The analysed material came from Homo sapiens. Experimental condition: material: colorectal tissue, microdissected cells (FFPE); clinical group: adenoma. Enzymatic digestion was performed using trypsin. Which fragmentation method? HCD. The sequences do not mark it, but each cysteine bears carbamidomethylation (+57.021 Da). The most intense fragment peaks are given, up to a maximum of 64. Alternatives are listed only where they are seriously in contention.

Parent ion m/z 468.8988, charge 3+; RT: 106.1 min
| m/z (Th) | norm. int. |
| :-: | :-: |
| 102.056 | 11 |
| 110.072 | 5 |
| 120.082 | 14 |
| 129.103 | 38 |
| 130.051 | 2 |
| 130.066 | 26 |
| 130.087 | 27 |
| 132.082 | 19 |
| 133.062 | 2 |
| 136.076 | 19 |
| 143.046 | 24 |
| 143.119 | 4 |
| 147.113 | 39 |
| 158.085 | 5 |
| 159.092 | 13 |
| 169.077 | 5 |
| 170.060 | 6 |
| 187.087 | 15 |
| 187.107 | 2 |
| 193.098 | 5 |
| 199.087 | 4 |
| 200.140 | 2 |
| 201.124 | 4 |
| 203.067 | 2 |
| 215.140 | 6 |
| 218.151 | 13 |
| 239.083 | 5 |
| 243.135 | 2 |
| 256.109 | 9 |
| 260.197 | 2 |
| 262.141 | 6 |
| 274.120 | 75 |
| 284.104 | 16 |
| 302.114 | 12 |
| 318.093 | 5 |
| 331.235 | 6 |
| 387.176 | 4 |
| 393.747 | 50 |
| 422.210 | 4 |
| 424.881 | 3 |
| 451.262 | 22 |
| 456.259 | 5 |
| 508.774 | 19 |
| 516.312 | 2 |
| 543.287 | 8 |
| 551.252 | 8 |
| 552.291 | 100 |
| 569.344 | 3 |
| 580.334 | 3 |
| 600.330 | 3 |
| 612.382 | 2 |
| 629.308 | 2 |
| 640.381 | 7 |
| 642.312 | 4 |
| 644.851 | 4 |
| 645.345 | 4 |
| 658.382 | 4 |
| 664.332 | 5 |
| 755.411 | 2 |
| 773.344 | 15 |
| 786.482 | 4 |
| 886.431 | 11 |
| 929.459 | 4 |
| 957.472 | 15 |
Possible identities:
- DWSN[Deamidated]DVRAELAK (prob. 0.99)
Modifications: deamidation on N4; Elemental formula: C60H93N17O22; Bond coverage: 7 of 11; Taxon: Homo sapiens; Residues whose order the peaks leave open: D1-W2, V6-E9
Peak annotations:
immonium E 102.056
y1-H2O 129.103
y1-NH3 130.087
y1 147.113
immonium W 159.092
y2-H2O 200.140
y2-NH3 201.124
int. SN[Deamidated] 203.067
int. EL-CO 215.140
y2 218.151
int. EL 243.135
a2 274.120
b2-H2O 284.104
b2 302.114
int. SN[Deamidated]D 318.093
y3 331.235
y7 2+ 393.747
y8 2+ 451.262
int. VRAE 456.259
y9 2+ 508.774
y10-H2O 2+ 543.287
y10 2+ 552.291
y7 786.482